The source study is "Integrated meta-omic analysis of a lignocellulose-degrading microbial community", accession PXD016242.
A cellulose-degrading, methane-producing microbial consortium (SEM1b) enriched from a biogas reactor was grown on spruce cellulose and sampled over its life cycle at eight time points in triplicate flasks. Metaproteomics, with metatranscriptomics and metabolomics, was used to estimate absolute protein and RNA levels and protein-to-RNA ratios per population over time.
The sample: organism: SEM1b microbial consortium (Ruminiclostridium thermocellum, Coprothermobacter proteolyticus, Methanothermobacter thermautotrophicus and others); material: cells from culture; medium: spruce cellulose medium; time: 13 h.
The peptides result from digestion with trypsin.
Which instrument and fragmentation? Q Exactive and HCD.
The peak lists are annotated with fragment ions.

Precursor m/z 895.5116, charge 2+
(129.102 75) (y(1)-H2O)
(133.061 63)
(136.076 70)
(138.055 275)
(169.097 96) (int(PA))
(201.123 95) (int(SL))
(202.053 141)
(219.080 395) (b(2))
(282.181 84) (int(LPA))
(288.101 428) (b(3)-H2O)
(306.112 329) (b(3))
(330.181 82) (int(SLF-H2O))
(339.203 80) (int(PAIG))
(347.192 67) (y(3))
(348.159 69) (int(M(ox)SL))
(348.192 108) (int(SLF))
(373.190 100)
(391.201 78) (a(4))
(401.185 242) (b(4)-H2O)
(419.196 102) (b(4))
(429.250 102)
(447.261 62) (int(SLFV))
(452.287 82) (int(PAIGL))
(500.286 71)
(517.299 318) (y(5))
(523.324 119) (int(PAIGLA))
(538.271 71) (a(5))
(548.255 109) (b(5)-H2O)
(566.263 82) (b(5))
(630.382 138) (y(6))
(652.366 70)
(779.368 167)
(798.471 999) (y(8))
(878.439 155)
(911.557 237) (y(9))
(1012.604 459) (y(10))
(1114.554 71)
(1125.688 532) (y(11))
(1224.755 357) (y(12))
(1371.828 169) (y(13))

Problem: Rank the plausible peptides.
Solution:
* AM(ox)SLFVLTLPAIGLAEK 0.99

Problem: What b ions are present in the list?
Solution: b2, b3, b4 and b5.

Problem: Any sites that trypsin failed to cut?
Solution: Zero.